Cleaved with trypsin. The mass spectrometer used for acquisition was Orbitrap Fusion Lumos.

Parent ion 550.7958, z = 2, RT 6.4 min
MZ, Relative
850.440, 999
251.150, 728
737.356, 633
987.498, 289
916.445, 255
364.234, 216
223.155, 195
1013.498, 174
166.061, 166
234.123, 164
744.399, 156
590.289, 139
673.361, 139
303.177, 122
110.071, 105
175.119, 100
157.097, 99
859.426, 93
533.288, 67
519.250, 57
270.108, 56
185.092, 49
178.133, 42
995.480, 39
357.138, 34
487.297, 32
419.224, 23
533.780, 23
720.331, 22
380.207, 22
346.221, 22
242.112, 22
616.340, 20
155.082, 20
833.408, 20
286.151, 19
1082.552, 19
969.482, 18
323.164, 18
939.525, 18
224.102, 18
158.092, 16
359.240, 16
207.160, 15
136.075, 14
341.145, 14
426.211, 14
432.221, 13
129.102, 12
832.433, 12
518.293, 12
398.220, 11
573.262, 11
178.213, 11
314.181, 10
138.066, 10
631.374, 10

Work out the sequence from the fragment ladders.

The uncharged mass of the precursor at m/z 550.7958 (2+) is 1099.577 Da.

y series, read from the C-terminus, beginning at water plus a proton (19.018):
y1 175.119: +156.101 = R
y2 303.177: +128.058 = Q
y3 432.221: +129.044 = E
y4 519.250: +87.029 = S
y5 590.289: +71.039 = A
y6 737.356: +147.067 = F
y7 850.440: +113.084 = L/I
y8 987.498: +137.058 = H
How far from the last y ion to MH+? 113.09 = L/I

Start at 1.007 (a proton) and follow the b series from the N-terminus:
b2 251.150: +250.143 = tentatively H + L/I, order unknown
b3 364.234: +113.084 = L/I

We match the spectrum to LHLFASEQR, calculated mass 1099.577 Da. The steps do not tell L from I, so the letters chosen there are not shown by the ladders.

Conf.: 99%
Annotation: y(1) (175.12), y(2) (303.18), y(3) (432.22), y(4) (519.25), y(5) (590.29), y(6) (737.36), y(7) (850.44), y(8) (987.50), b(2) (251.15), b(3) (364.23), y(1)-NH3 (158.09), y(2)-NH3 (286.15), y(5)-NH3 (573.26), y(6)-NH3 (720.33), y(7)-H2O (832.43), y(7)-NH3 (833.41), y(8)-H2O (969.48), b(3)-H2O (346.22), a(2) (223.16), int(HLF) (398.22), immonium H (110.07)